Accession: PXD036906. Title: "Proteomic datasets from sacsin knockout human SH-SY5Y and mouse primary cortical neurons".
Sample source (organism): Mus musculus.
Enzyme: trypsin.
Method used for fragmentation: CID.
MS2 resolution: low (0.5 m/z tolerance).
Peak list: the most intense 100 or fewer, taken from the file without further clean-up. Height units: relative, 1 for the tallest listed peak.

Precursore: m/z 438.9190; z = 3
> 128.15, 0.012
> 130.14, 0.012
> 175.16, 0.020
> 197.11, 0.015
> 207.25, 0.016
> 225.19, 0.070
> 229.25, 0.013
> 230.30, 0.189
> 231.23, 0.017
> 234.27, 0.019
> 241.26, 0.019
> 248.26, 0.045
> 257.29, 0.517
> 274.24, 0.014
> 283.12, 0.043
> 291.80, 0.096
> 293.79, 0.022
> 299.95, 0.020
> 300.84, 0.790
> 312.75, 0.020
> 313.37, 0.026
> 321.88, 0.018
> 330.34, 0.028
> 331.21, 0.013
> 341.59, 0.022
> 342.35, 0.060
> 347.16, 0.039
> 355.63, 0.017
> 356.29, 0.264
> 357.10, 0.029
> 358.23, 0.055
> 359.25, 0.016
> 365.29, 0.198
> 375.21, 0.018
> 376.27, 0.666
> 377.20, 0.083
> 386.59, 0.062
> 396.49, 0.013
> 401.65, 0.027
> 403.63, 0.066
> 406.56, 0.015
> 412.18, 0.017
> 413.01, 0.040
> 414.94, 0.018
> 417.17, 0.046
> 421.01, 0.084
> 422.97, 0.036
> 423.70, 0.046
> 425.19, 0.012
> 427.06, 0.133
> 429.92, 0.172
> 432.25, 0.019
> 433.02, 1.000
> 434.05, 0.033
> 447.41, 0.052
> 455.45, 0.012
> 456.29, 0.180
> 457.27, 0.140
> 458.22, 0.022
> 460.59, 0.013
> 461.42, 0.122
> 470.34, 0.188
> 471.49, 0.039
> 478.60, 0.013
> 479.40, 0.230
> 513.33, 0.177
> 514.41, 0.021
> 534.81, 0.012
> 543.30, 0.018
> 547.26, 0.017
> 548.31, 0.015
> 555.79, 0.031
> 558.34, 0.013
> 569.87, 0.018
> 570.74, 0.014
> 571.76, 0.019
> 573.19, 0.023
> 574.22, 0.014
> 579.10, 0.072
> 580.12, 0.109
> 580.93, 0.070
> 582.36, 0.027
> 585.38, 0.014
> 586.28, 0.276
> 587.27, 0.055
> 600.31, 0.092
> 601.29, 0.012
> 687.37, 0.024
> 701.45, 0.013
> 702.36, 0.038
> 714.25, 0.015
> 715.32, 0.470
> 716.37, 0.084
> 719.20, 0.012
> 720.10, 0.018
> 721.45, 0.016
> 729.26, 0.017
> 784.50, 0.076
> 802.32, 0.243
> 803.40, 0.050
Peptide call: (+229.16)-QVEESHK(+229.16)
Certainty: 99%
PTMs: a TMT 6/10/11-plex tag on the N-terminus and a TMT 6/10/11-plex tag on K7 | Theoretical neutral mass: 1313.7345 Da | Precursor error: +0.5 ppm | Matched intensity: 67% | Stretches of unproven order: none
Fragment assignments: 257.29 is y2 2+, 300.84 is y3 2+, 356.29 is y4-H2O 2+, 365.29 is y4 2+, 376.27 is y1, 377.20 is y1 isotope, 401.65 is b5 2+, 429.92 is y5 2+, 433.02 is precursor-H2O 3+, 461.42 is b6-H2O 2+, 470.34 is b6 2+ or y6-H2O 2+, 479.40 is y6 2+, 513.33 is y2, 514.41 is y2 isotope, 582.36 is y3-H2O, 586.28 is b3, 587.27 is b3 isotope, 600.31 is y3, 601.29 is y3 isotope, 715.32 is b4, 716.37 is b4 isotope, 802.32 is b5, 803.40 is b5 isotope